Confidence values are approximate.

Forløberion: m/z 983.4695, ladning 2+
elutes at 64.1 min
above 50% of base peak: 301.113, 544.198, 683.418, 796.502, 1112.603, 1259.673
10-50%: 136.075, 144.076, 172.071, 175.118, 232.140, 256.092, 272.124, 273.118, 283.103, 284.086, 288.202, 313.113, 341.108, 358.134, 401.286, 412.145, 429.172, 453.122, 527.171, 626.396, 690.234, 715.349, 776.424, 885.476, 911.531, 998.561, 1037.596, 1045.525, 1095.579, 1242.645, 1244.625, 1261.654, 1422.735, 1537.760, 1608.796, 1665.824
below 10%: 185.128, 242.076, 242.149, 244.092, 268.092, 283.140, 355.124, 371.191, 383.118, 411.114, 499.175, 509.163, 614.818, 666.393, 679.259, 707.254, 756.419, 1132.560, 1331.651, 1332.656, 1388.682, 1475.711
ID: NE[Carbamidomethyl]GADYFNSDIGPQILR (0.50); alternatively [Carbamidomethyl]-NEGADYFNSDIGPQILR (0.15); alternatively something else (0.35)
Neutral mass: 1964.924 Da
Assigned peaks, taking the likeliest candidate: y1 175.118; y2 288.202; y3 401.286; y5 626.396; y6 683.418; y7 796.502; y8 911.531; y9 998.561; y10 1112.603; y11 1259.673; y12 1422.735; y13 1537.760; y14 1608.796; y15 1665.824; b2 301.113; b3 358.134; b4 429.172; b5 544.198; y6-NH3 666.393; y10-NH3 1095.579; y11-NH3 1242.645; b2-H2O 283.103; b2-NH3 284.086; b3-NH3 341.108; b4-NH3 412.145; b5-NH3 527.171; b6-NH3 690.234; a2 273.118; internal QI 242.149; internal E[Carbamidomethyl]G 244.092; internal GPQ 283.140; immonium Y 136.075

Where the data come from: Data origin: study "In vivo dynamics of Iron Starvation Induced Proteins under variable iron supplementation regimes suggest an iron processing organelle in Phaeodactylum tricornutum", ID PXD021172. The sample was prepared from Phaeodactylum tricornutum. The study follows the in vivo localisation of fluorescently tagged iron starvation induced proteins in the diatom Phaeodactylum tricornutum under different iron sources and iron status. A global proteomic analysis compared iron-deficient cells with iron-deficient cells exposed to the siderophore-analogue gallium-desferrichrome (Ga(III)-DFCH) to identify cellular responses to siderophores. Recorded for this sample: material: cells. Protein digestion was performed with trypsin. Data acquired on Q Exactive Plus.